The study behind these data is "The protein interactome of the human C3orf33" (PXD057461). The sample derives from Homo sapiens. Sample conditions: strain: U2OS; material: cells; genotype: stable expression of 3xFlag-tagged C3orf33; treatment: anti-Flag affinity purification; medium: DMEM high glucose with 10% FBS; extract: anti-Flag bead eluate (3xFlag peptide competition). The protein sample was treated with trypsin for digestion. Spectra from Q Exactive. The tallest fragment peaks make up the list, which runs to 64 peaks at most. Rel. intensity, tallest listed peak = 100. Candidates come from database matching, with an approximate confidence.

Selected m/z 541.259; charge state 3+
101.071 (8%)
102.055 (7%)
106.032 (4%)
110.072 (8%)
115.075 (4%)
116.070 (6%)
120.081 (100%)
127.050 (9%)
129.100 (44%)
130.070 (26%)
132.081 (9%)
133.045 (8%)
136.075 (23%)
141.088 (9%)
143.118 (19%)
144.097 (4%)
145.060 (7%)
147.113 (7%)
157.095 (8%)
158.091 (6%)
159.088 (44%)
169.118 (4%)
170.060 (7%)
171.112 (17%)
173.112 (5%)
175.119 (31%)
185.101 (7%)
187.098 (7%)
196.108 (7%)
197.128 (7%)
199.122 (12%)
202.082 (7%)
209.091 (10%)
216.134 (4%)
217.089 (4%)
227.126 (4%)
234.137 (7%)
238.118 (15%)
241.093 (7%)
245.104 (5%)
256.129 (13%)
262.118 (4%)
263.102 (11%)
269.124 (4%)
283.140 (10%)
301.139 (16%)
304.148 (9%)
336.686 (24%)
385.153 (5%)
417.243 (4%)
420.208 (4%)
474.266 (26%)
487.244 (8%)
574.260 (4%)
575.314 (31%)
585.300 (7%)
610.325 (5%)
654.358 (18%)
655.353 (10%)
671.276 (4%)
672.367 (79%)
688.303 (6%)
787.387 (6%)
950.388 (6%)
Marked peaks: 175.119 y1; 417.243 y3; 474.266 y4; 575.314 y5; 672.367 y6; 336.686 y6++; 787.387 y7; 574.260 b4; 688.303 b5; 950.388 b7; 158.091 y1-NH3; 654.358 y6-H2O; 283.140 b2-H2O; 671.276 b5-NH3; 145.060 a1; 143.118 internal GL-CO; 171.112 internal GL; 202.082 internal SN; 238.118 internal PTG-H2O; 256.129 internal PTG; 262.118 internal NF; 263.102 internal FD; 102.055 imm. E; 120.081 imm. F
Sequence: [Carbamidomethyl]-DKWSNFDPTGLER - tentative, 55% / DK[Carbamidomethyl]WSNFDPTGLER - doubtful, 10% / D[Carbamidomethyl]KWSNFDPTGLER - doubtful, 10% / something unlisted - doubtful, 25%
Measured neutral mass: 1620.755 Da